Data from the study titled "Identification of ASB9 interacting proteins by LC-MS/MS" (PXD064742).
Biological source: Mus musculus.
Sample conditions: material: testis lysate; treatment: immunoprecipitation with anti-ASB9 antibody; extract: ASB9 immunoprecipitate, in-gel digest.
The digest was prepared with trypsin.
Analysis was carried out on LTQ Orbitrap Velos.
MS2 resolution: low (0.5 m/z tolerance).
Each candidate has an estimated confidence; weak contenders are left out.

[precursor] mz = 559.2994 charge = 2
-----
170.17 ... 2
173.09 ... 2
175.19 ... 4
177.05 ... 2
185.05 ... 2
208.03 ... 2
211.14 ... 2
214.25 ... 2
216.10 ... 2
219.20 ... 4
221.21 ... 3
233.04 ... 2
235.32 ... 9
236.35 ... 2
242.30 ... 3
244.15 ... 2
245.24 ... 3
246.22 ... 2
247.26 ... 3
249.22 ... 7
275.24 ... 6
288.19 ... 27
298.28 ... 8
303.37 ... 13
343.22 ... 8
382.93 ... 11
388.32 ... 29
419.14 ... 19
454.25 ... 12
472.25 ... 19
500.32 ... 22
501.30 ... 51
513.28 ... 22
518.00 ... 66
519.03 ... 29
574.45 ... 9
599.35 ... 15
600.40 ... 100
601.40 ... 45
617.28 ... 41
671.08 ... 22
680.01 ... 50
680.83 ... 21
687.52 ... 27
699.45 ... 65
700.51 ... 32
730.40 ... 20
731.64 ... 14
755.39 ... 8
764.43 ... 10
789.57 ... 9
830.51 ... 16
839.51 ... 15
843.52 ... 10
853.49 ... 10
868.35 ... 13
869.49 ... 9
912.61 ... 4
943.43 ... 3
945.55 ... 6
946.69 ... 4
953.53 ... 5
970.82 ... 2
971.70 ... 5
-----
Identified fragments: 275.24 = y2 +QK; 388.32 = y3 +L; 501.30 = y4 +L; 600.40 = y5 +V; 699.45 = y6 +V; 830.51 = y7 +M; 945.55 = y8 +D; 173.09 = b2 +DG; 288.19 = b3 +D; 419.14 = b4 +M; 617.28 = b6 +VV; 730.40 = b7 +L; 843.52 = b8 +L; 599.35 = b6-H2O; 953.53 = b9-H2O; 943.43 = a9; 601.40 = y5 13C; 700.51 = y6 13C; 946.69 = y8 13C
Proposed sequence: DGDMVVLLQK (near certain, 99%)
Precursor error: -0.6 ppm | Intensity explained: 50% | Cleavages seen: 7 of 9 | Organism: Mus musculus | Neutral mass: 1116.584 Da | Stretches of unproven order: D1-G2, Q9-K10